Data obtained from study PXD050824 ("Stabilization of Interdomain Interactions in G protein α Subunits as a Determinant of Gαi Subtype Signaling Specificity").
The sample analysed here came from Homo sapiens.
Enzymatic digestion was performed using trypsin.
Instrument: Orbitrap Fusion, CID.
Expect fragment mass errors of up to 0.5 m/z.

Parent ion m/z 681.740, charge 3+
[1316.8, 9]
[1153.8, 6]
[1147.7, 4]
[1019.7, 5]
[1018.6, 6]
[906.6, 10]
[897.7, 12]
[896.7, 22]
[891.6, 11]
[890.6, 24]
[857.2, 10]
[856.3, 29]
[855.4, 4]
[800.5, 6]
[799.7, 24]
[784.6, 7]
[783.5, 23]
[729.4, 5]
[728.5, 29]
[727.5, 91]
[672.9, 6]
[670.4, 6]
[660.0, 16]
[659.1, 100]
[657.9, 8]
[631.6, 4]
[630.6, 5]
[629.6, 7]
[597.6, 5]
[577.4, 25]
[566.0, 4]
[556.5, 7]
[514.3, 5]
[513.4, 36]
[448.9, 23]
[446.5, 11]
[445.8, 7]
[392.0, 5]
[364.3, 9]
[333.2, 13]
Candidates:
1) [TMT6plex]-VLDILLEQYPALITGR [99%]
Share of listed intensity explained: 82%
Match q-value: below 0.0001
Measured neutral mass: 2042.198 Da
Ions assigned: 333.2 = y(3) +TGR, 727.5 = y(7), 364.3 = y(7)²⁺, 890.6 = y(8) +Y, 445.8 = y(8)²⁺, 1018.6 = y(9) +Q, 1147.7 = y(10) +E, 670.4 = b(4), 783.5 = b(5) +L, 896.7 = b(6) +L, 448.9 = b(6)²⁺, 513.4 = b(7)²⁺ +E, 1153.8 = b(8) +Q, 577.4 = b(8)²⁺, 1316.8 = b(9) +Y, 659.1 = b(9)²⁺, 799.7 = b(12)²⁺ +PAL, 856.3 = b(13)²⁺ +I, 906.6 = b(14)²⁺ +T, 728.5 = y(7)+i, 784.6 = b(5)+i, 891.6 = y(8)+i, 897.7 = b(6)+i